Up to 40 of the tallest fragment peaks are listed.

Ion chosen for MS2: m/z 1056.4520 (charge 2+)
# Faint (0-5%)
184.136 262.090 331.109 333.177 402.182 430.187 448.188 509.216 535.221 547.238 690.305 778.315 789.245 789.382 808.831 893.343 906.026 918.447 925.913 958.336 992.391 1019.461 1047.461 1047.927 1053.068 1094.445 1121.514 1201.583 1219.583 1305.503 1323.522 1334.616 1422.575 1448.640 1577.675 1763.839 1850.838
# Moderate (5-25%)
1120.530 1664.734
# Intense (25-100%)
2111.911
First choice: NM(+15.99)SVSENDVTTEVNDQADK 99%
Mods: oxidation on M2; Mass error: -3.1 ppm; Matched intensity: 92%; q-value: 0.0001; Neutral mass: 2110.889 Da; Order not shown by the fragments: N1-M2, N14-Q16, D18-K19
What each peak is:
* 333.18 = y3
* 690.31 = y6
* 789.38 = y7
* 918.45 = y8
* 1019.46 = y9
* 1120.53 = y10
* 1219.58 = y11
* 1334.62 = y12
* 1448.64 = y13
* 1577.68 = y14
* 1664.73 = y15
* 1763.84 = y16
* 925.91 = y17^2
* 262.09 = b2
* 448.19 = b4
* 535.22 = b5
* 778.32 = b7
* 893.34 = b8
* 992.39 = b9
* 1323.52 = b12
* 1422.58 = b13
* 1850.84 = b17
* 1201.58 = y11-18
* 331.11 = b3-18
* 430.19 = b4-18
* 1305.50 = b12-18
* 1047.46 = precursor-18^2
* 1047.93 = precursor-17^2
* 2111.91 = precursor

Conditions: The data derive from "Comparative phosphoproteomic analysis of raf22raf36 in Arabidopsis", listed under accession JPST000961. Sampled organism(s): Arabidopsis thaliana. The digest was prepared with trypsin. Measured on TripleTOF 5600.